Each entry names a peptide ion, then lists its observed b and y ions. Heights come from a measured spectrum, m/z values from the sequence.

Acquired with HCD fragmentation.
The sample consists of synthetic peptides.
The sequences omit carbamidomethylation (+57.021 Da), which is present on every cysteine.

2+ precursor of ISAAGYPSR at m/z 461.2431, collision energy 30
175.119  6.0 "y1"
201.123  27.0 "b2"
262.151  2.0 "y2"
272.160  10.0 "b3"
325.666  2.0 "y6++"
343.198  2.0 "b4"
359.204  30.0 "y3"
522.267  13.0 "y4"
579.289  73.0 "y5"
650.326  62.0 "y6"
721.363  95.0 "y7"
808.395  100.0 "y8"

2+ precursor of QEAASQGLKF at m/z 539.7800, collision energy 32
166.086  90.8 "y1"
258.108  24.5 "b2"
294.181  100.0 "y2"
329.146  15.3 "b3"
400.183  12.2 "b4"
407.265  5.1 "y3"
457.241  24.5 "b9++"
464.287  42.8 "y4"
592.345  20.4 "y5"
679.377  96.9 "y6"
750.414  45.9 "y7"
821.452  92.9 "y8"
950.494  22.4 "y9"

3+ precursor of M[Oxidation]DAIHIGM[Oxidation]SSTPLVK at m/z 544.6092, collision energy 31
147.113  78.0 "y1"
228.663  10.0 "y4++"
246.181  55.0 "y2"
263.070  41.0 "b2"
292.628  12.0 "b5++"
334.107  26.0 "b3"
349.171  3.0 "b6++"
359.265  7.0 "y3"
377.681  8.0 "b7++"
439.736  6.0 "y8++"
447.191  18.0 "b4"
451.199  10.0 "b8++"
456.318  100.0 "y4"
468.247  6.0 "y9++"
494.715  4.0 "b9++"
524.789  9.0 "y10++"
557.366  38.0 "y5"
584.250  29.0 "b5"
593.318  67.0 "y11++"
644.398  36.0 "y6"
649.860  35.0 "y12++"
685.379  43.0 "y13++"
697.334  3.0 "b6"
731.430  72.0 "y7"
742.893  46.0 "y14++"
754.355  9.0 "b7"
878.465  14.0 "y8"
901.391  3.0 "b8"
935.487  70.0 "y9"
988.423  3.0 "b9"
1048.571  26.0 "y10"
1176.502  8.0 "b11"
1185.630  6.0 "y11"

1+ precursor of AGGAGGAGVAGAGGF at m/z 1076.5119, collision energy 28
166.086  2.0 "y1"
186.087  3.0 "b3"
223.108  2.0 "y2"
257.124  11.0 "b4"
280.129  7.0 "y3"
314.146  18.0 "b5"
351.166  6.0 "y4"
371.167  20.0 "b6"
408.188  18.0 "y5"
442.204  23.0 "b7"
479.225  52.0 "y6"
499.226  34.0 "b8"
578.293  16.0 "y7"
598.294  100.0 "b9"
635.315  45.0 "y8"
669.331  68.0 "b10"
706.352  14.0 "y9"
726.353  32.0 "b11"
763.373  13.0 "y10"
797.390  47.0 "b12"
820.395  20.0 "y11"
854.411  16.0 "b13"
891.432  4.0 "y12"
911.433  12.0 "b14"
948.453  8.0 "y13"
1005.475  3.0 "y14"

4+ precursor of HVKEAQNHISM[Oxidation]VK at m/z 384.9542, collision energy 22
147.113  4.0 "y1"
237.135  10.0 "b2"
246.181  3.0 "y2"
247.640  6.0 "b4++"
283.158  3.0 "b5++"
297.170  13.0 "y5++"
315.495  18.0 "b8+++"
348.515  1.0 "y9+++"
353.189  11.0 "b9+++"
365.699  3.0 "y6++"
382.200  8.0 "b10+++"
393.217  4.0 "y3"
404.209  3.0 "b7++"
422.721  4.0 "y7++"
431.212  6.0 "b11+++"
434.227  3.0 "y11+++"
464.235  14.0 "b12+++"
467.250  10.0 "y12+++"
472.738  100.0 "b8++"
480.249  66.0 "y4"
486.750  3.0 "y8++"
522.269  9.0 "y9++"
572.797  1.0 "b10++"
586.790  3.0 "y10++"
593.333  12.0 "y5"
646.314  7.0 "b11++"
807.411  2.0 "b7"